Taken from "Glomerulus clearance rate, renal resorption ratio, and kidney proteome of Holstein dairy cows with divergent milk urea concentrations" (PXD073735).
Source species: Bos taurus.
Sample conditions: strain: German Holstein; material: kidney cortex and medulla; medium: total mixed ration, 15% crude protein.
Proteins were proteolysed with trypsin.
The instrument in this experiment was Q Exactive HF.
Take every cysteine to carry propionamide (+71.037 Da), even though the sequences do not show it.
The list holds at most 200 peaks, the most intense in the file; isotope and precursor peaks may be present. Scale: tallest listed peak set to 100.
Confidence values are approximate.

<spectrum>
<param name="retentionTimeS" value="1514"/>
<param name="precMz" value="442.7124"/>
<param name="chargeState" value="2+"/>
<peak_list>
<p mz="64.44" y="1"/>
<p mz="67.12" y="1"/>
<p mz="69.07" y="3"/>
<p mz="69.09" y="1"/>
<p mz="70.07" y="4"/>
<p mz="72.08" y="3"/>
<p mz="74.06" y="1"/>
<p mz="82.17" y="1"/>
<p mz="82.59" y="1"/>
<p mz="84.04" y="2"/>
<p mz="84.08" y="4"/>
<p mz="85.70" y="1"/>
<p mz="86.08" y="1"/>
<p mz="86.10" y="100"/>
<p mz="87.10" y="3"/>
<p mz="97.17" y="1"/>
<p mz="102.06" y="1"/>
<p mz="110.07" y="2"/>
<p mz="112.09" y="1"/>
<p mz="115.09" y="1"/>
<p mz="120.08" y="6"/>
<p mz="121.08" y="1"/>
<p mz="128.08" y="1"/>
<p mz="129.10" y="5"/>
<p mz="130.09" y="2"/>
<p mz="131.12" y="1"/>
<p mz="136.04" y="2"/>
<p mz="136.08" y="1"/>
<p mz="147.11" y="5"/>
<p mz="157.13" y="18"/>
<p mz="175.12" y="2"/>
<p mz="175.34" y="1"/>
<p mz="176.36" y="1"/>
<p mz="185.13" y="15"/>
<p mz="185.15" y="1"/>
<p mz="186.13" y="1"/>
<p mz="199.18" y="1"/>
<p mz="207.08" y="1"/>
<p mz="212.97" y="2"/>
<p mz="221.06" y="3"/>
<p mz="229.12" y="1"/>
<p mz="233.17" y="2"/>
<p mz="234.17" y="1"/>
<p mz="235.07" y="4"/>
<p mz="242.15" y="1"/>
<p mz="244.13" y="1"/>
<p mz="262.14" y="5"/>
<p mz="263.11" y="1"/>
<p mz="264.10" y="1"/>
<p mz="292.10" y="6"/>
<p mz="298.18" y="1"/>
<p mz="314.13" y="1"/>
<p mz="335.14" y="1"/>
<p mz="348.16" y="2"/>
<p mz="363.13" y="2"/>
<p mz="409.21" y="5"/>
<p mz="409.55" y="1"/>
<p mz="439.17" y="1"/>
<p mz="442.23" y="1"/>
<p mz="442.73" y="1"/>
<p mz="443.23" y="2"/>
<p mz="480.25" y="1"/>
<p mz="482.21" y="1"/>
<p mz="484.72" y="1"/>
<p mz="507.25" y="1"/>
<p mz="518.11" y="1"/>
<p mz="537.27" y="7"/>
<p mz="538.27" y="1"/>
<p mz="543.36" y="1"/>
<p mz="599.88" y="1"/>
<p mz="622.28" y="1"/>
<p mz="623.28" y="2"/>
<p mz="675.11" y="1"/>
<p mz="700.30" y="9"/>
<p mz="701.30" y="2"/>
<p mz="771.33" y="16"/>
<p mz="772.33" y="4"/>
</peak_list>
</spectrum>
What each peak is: y1 +K = 147.11, y2 +D = 262.14, y3 +F = 409.21, y4 +A = 480.25, y5 +G = 537.27, y6 +M[+31.9898] = 700.30, y7 +A = 771.33, b2 +IA = 185.13, b3 +M[+31.9898] = 348.16, b6 +GAF = 623.28, y1-18 = 129.10, y1-17 = 130.09, y2-18 = 244.13, a2 = 157.13, internal AM[+31.9898]-28 = 207.08, internal M[+31.9898]G = 221.06, internal AM[+31.9898] = 235.07, internal AM[+31.9898]G = 292.10, internal AM[+31.9898]GA = 363.13, internal M[+31.9898]GAF = 439.17, Imm-K-17 = 84.08, Imm-L/I = 86.10, Imm-F = 120.08, Imm-L/I+i = 87.10, Imm-F+i = 121.08, b2+i = 186.13, y5+i = 538.27, y6+i = 701.30
Proposed peptides:
1) IAM[+31.9898]GAFDK [0.90]
Modifications: dioxidation on M3
Chemical formula: C38H61N9O13S
Calculated monoisotopic mass: 883.4110 Da
Error: -0.8 ppm
Share of listed intensity explained: 78%
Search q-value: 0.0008
Protein match: Medium-chain specific acyl-CoA dehydrogenase, mitochondrial (ACADM, Q3SZB4)
Residues: 272-279
Observed mass: 883.410 Da